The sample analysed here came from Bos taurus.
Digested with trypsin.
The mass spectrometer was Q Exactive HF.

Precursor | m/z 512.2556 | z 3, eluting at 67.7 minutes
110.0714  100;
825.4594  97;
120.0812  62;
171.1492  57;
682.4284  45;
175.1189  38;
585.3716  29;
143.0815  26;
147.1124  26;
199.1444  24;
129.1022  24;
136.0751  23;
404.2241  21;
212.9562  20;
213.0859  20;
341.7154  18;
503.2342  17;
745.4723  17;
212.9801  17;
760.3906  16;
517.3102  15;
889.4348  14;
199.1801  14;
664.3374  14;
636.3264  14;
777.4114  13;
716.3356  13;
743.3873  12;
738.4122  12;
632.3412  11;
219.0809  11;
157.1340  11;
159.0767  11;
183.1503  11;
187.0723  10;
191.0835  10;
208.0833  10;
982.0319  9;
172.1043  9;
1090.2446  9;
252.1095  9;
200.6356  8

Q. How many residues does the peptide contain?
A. It contains 14 residues.

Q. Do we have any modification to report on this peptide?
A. No, none.

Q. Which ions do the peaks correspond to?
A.
175.12	y1
404.22	y3
517.31	y4
632.34	y5
760.39	y6
889.43	y7
143.08	b2
120.08	immonium F

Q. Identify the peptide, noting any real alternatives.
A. {"AAGFDAIEQDLTQR": 0.99}